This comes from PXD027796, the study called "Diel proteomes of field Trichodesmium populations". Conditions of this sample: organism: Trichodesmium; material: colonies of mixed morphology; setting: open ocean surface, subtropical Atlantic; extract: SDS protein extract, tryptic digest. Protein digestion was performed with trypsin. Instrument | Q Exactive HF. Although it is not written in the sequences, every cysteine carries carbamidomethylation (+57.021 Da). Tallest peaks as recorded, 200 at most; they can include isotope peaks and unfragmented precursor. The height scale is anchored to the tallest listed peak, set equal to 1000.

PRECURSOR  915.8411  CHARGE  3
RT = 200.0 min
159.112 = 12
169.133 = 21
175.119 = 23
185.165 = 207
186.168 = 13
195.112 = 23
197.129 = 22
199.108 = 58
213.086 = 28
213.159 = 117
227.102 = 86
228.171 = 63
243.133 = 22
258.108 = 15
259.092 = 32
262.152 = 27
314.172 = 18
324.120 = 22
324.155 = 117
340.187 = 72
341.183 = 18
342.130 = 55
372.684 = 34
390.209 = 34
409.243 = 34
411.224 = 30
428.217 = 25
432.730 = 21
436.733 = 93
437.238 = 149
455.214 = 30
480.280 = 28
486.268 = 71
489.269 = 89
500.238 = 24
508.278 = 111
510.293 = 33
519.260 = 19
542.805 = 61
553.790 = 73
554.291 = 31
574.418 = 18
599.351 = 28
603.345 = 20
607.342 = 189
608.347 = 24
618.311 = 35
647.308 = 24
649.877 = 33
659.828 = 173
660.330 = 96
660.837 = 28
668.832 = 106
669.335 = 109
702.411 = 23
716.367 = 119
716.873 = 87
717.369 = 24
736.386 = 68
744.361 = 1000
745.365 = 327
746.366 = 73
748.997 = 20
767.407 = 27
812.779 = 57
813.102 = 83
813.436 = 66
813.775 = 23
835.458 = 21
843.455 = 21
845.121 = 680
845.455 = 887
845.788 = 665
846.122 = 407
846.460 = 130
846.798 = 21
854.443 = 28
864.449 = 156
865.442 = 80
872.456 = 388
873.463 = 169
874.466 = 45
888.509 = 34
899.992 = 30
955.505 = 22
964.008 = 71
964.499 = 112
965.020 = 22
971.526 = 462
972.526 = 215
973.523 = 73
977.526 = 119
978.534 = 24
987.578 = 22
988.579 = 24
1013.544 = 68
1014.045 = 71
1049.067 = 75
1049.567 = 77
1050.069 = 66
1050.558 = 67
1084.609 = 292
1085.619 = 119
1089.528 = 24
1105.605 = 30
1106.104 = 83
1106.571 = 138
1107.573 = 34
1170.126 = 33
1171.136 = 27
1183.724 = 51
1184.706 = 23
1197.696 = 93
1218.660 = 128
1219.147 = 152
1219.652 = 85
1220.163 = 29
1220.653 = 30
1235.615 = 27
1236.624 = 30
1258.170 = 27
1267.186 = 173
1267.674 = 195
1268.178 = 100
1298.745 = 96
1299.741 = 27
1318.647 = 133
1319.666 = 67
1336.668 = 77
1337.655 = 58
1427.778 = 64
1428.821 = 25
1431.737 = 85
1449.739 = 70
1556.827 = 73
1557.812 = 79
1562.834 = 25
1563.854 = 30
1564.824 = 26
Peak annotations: y1 (175.12) | a2 (185.17) | a2 iso1 (186.17) | internal-PP (195.11) | internal-PE-CO (199.11) | b2 (213.16) | internal-PE (227.10) | internal-VK (228.17) | internal-EI (243.13) | internal-EQ (258.11) | y2 (262.15) | internal-EIA (314.17) | y5++ (324.16) | internal-PEI (340.19) | y6++ (372.68) | y3 (390.21) | internal-PEIA (411.22) | y7-NH3++ (428.22) | y7++ (436.73) | internal-LPPE (437.24) | y8++ (486.27) | internal-PPEIA (508.28) | internal-PEIAV (510.29) | y4 (519.26) | y9++ (542.81) | y10++ (599.35) | internal-PPEIAV (607.34) | internal-PPEIAV iso1 (608.35) | y5 (647.31) | y11++ (649.88) | b7-H2O (702.41) | y6 (744.36) | y6 iso1 (745.37) | y6 iso2 (746.37) | y21+++ (812.78) | y14++ (835.46) | y22+++ (845.12) | y22+++ iso1 (845.46) | y22+++ iso2 (845.79) | y22+++ iso3 (846.12) | y7-H2O (854.44) | y7 (872.46) | y7 iso1 (873.46) | y7 iso2 (874.47) | y16-NH3++ (955.51) | y16++ (964.01) | y8 (971.53) | y8 iso1 (972.53) | y8 iso2 (973.52) | y17++ (1013.54) | y17++ iso1 (1014.05) | y18++ (1049.07) | y18++ iso1 (1049.57) | y18++ iso2 (1050.07) | y9 (1084.61) | y9 iso1 (1085.62) | y19++ (1105.61) | y20++ (1170.13) | y10 (1197.70) | y21++ (1218.66) | y22-H2O++ (1258.17) | y22++ (1267.19) | y11 (1298.75) | y11 iso1 (1299.74)
Candidate sequences: {"VLPPEIAVKEQENTIIVKPQEQSR": 0.99}
Mods: none
Elemental formula: C121H205N33O39
Mass error: -2.1 ppm
Matched intensity: 67%
Residues the ladder does not order: V1-L2, K9-E10, Q11-N13